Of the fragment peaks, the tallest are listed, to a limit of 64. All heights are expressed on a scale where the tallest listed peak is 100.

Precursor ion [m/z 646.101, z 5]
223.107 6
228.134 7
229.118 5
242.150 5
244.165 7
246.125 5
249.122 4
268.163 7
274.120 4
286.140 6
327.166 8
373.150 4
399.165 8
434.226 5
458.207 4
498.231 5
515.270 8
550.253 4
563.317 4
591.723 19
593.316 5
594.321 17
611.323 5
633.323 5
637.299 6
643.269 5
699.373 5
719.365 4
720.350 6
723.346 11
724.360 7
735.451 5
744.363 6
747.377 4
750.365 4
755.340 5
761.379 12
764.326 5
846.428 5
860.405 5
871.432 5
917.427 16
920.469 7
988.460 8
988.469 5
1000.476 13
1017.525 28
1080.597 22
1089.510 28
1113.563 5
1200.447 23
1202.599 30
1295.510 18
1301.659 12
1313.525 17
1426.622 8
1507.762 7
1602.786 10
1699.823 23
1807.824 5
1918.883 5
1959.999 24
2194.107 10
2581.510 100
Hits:
1. [Carbamidomethyl]-DGSFHHTC[Carbamidomethyl]GGSLITPDWVLTAGHC[Carbamidomethyl]ISTSR (less likely)
2. DGSFHH[Carbamidomethyl]TC[Carbamidomethyl]GGSLITPDWVLTAGHC[Carbamidomethyl]ISTSR (less likely)
3. DGSFH[Carbamidomethyl]HTC[Carbamidomethyl]GGSLITPDWVLTAGHC[Carbamidomethyl]ISTSR (less likely)
Identified fragments, taking the likeliest candidate:
1202.60,y11
1089.51,y10
1699.82,y15
1200.45,b11
591.72,b11-H2O++
1295.51,b12-H2O
1313.53,b12
917.43,y8
1301.66,y12
723.35,y6
1602.79,y14
988.46,y9
399.17,internal-PDW
1426.62,b13
724.36,y20+++
744.36,y13++
860.41,y7
755.34,b14-H2O++
764.33,b14++
611.32,internal-PDWVL
563.32,y5

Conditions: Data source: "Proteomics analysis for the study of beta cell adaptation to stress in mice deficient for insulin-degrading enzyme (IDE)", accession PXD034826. The sample is from Mus musculus. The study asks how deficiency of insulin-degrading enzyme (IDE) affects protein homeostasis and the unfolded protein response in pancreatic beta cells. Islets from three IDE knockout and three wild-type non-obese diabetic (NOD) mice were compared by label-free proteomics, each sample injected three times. Recorded for this sample: strain: NOD; material: pancreatic islets. Proteolysis: trypsin. Instrument of acquisition: timsTOF. Fragment m/z values are singly charged equivalents where a charge could be assigned, and as recorded otherwise.